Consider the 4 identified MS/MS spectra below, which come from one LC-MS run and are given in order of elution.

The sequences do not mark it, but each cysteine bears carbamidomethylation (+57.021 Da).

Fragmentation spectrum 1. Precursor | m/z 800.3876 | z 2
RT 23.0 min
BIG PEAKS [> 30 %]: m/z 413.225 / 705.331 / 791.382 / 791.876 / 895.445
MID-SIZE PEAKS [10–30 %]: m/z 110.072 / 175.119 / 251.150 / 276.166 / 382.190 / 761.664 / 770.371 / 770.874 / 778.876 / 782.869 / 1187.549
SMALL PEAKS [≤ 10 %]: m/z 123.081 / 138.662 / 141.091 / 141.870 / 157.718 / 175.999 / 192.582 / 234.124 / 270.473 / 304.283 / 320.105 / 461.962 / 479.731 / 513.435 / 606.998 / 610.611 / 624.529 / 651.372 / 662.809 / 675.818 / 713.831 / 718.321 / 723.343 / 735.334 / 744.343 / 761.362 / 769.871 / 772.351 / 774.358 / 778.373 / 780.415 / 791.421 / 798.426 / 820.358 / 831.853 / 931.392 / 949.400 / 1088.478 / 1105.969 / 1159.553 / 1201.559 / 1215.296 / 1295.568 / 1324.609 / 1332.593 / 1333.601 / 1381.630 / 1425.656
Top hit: LHMLREDYEHTR - confident
Elemental formula: C68H106N22O21S
Precursor mass error: -1.1 ppm
Matched intensity: 75%
Backbone bonds with an ion: 8 of 11
From protein: Autism susceptibility gene 2 protein (AUTS2, Q8WXX7)
Protein positions: 1155-1166
Residues the ladder does not order: L1-H2, L4-R5, Y8-E9
Interpreted peaks: y1 175.119, y2 276.166, y3 413.225, y5 705.331, y6 820.358, y7 949.400, b2 251.150, b3 382.190, b5 651.372, b6 780.415, b7 895.445, b9 1187.549, b10 1324.609, b10(2+) 662.809, b11 1425.656, y7-H2O 931.392, y8-NH3 1088.478, y9-NH3 1201.559, y10-NH3 1332.593, y11-NH3(2+) 735.334, a9 1159.553, parent-H2O(2+) 791.382, parent-NH3(2+) 791.876, immonium H 110.072, y10-NH3 iso1 1333.601

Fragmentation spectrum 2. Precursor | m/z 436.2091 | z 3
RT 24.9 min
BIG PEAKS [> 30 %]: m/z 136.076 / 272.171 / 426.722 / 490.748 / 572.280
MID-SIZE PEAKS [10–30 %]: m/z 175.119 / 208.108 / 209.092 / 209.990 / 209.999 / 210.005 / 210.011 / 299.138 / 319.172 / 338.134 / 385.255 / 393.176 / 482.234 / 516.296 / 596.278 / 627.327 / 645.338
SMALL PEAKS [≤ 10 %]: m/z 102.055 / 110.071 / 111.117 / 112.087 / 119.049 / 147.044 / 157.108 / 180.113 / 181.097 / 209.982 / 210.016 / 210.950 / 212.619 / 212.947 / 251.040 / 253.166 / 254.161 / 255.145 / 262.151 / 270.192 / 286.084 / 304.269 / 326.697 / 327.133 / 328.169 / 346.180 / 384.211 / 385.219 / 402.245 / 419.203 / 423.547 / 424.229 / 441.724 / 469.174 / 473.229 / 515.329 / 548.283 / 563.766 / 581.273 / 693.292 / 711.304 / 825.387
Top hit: YYLRN[Deamidated]NYGSR - probable; or YYLRNN[Deamidated]YGSR - unlikely
Elemental formula: C58H83N17O18
Precursor mass error: -3.6 ppm
Matched intensity: 38%
Backbone bonds with an ion: 8 of 9
From protein: E3 ubiquitin-protein ligase Topors (TOPORS, Q9NS56)
Protein positions: 690-699
Residues the ladder does not order: L3-R4
Interpreted peaks (first sequence): y1 175.119, y2 262.151, y3 319.172, y4 482.234, y5 596.278, y6 711.304, y8(2+) 490.748, y9(2+) 572.280, b2 327.133, b6 825.387, y1-H2O 157.108, y6-H2O 693.292, y9-NH3(2+) 563.766, a2 299.138, LRN[Deamidated] internal 385.219, YLRN[Deamidated] internal 548.283, immonium R-NH3 112.087, immonium Y 136.076

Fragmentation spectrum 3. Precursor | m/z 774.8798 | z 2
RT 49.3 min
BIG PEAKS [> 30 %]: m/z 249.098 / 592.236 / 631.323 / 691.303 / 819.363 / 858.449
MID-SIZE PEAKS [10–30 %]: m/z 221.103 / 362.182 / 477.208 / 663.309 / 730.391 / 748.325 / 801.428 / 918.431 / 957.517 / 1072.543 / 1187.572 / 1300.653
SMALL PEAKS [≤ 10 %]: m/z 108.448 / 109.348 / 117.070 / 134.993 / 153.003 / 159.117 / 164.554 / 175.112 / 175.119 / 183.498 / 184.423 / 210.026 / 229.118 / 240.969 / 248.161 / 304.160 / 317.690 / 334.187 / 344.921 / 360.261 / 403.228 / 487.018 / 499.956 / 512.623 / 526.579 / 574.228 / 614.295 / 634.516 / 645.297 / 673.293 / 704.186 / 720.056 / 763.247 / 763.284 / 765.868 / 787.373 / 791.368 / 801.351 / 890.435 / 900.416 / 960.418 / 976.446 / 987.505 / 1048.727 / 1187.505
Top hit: [Gln->pyro-Glu]-QHLDDVGAVPMVER - confident
Elemental formula: C66H105N19O22S
Precursor mass error: +3.1 ppm
Matched intensity: 92%
Backbone bonds with an ion: 11 of 13
From protein: KAT8 regulatory NSL complex subunit 1 (KANSL1, Q7Z3B3)
Protein positions: 749-762
Residues the ladder does not order: Q1-H2, P10-M11
Interpreted peaks: y1 175.119, y2 304.160, y3 403.228, y5 631.323, y6 730.391, y7 801.428, y8 858.449, y9 957.517, y10 1072.543, y11 1187.572, y12 1300.653, b2 249.098, b3 362.182, b4 477.208, b5 592.236, b6 691.303, b7 748.325, b8 819.363, b9 918.431, y5-NH3 614.295, b5-H2O 574.228, b6-H2O 673.293, b8-H2O 801.351, b9-H2O 900.416, a2 221.103, a3 334.187, a6 663.309, a8 791.368, a9 890.435, parent-H2O(2+) 765.868, LD internal 229.118

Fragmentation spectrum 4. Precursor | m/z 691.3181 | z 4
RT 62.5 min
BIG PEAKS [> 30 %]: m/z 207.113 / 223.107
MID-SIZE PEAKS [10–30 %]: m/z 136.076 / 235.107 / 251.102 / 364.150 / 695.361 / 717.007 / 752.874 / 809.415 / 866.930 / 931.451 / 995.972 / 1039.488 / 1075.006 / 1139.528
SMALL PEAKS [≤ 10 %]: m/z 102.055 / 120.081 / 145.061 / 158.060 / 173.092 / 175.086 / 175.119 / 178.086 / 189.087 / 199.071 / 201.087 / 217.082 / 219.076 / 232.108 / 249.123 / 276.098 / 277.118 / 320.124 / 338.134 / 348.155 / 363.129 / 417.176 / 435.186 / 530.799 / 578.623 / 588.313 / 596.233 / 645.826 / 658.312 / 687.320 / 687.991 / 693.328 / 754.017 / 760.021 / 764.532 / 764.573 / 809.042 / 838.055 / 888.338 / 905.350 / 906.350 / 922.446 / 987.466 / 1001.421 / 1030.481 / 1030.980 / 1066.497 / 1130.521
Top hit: SYSFEASEEDLDVDDKVEELMRR - confident
Elemental formula: C116H180N30O46S
Precursor mass error: +1.6 ppm
Matched intensity: 87%
Backbone bonds with an ion: 15 of 22
From protein: Homeobox-containing protein 1 (HMBOX1, Q6NT76)
Protein positions: 146-168
Residues the ladder does not order: S1-Y2, K16-R22
Interpreted peaks: y1 175.119, y8(2+) 530.799, y9(2+) 588.313, y10(2+) 645.826, y11(2+) 695.361, y12(2+) 752.874, y13(2+) 809.415, y14(2+) 866.930, y15(2+) 931.451, y16(2+) 995.972, y17(2+) 1039.488, y17(3+) 693.328, y18(2+) 1075.006, y18(3+) 717.007, y19(2+) 1139.528, y19(3+) 760.021, y20(3+) 809.042, y21(3+) 838.055, b2 251.102, b3 338.134, y15-H2O(2+) 922.446, y16-NH3(2+) 987.466, y17-H2O(2+) 1030.481, y17-NH3(2+) 1030.980, y18-NH3(2+) 1066.497, y19-H2O(2+) 1130.521, b3-H2O 320.124, b5-H2O 596.233, a2 223.107, EA-CO internal 173.092, SE-CO internal 189.087, SE-H2O internal 199.071, EA internal 201.087, SF-CO internal 207.113, SE internal 217.082, SF internal 235.107, FE-CO internal 249.123, FE internal 277.118, FEA internal 348.155, SFE internal 364.150, SFEA internal 435.186, immonium E 102.055, immonium F 120.081, immonium Y 136.076

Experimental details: The sample was obtained from Homo sapiens. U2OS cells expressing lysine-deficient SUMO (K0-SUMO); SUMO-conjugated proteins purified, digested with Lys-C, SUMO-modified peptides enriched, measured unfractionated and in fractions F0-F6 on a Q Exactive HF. Experimental condition: strain: U2OS; material: cells; extract: SUMO-modified peptides enriched; method: Q Exactive HF, fractionated; fraction: fraction 2. Dissociation method: HCD.